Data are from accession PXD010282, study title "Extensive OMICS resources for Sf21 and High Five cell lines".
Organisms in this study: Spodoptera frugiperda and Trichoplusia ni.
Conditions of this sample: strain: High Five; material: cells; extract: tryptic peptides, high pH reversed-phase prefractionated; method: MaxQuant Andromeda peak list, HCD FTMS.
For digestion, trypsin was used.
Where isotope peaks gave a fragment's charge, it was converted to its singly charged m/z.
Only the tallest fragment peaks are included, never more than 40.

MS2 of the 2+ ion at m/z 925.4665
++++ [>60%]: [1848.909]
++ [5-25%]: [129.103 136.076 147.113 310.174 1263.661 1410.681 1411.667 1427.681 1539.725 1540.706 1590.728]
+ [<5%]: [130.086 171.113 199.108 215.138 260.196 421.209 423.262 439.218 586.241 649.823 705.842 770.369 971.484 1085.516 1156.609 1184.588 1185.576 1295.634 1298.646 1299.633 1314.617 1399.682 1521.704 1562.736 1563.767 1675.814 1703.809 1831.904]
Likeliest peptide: LEQTIRDDNVNEYLK (0.99)
Mods: none
Chemical formula: C79H128N22O29
Monoisotopic mass: 1848.9218 Da
Precursor error: -1.8 ppm
Cleavages seen: 7 of 14
Observed mass: 1848.918 Da
Order not shown by the fragments: L1-D8
Peaks accounted for:
m/z 147.113: y1 +K
m/z 260.196: y2 +L
m/z 423.262: y3 +Y
m/z 971.484: b8
m/z 1085.516: b9 +N
m/z 1184.588: b10 +V
m/z 1298.646: b11 +N
m/z 649.823: b11++
m/z 1427.681: b12 +E
m/z 1590.728: b13 +Y
m/z 1703.809: b14 +L
m/z 129.103: y1-H2O
m/z 130.086: y1-NH3
m/z 705.842: b12-NH3++
m/z 215.138: a2
m/z 1399.682: a12
m/z 136.076: Imm-Y